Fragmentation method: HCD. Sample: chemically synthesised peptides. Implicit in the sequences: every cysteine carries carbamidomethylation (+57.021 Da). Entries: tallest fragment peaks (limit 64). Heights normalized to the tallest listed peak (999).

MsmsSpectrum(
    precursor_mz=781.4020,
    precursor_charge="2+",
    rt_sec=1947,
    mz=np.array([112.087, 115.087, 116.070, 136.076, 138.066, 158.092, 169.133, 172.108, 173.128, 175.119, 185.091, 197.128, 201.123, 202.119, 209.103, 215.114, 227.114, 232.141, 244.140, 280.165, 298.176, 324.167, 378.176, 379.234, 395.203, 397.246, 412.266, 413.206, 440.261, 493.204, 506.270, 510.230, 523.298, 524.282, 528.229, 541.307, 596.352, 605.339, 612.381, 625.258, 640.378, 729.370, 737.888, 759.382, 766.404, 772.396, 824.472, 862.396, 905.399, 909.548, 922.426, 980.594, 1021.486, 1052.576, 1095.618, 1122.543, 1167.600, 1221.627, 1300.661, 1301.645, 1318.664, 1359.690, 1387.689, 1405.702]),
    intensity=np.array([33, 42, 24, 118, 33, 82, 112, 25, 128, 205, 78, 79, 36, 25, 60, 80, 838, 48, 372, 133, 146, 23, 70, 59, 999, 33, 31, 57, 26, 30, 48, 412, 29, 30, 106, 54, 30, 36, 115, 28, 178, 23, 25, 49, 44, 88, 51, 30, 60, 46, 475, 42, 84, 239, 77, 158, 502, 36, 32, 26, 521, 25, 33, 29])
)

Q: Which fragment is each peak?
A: y3 395.203, b2-17 227.114, y12 1318.664, b11 1167.600, y8 922.426, y4 510.230, b2 244.140, b10 1052.576, y1 175.119, b6 640.378, y10 1122.543, internal PVT 298.176, internal PVT-18 280.165, internal VT-28 173.128, Y immonium 136.076, a6 612.381, internal PV-28 169.133, internal PSIDD 528.229, prec-18(2+) 772.396, y9 1021.486, y1-17 158.092, y2-17 215.114, internal PV 197.128, internal PS 185.091, y3-17 378.176, y8-17 905.399, internal PSID 413.206, b5 541.307, b8 824.472, y2 232.141, internal VT 201.123, R-17 immonium 112.087, b13 1387.689, internal PVTV 397.246, y12-18 1300.661, a4 412.266, b5-17 524.282, y4-17 493.204, b5-18 523.298, y5 625.258, b4 440.261, y12-17 1301.645, a13 1359.690, y13(2+) 737.888, b3-17 324.167, y13-17(2+) 729.370

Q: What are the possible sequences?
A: SRPVTVPSIDDYGR (0.99)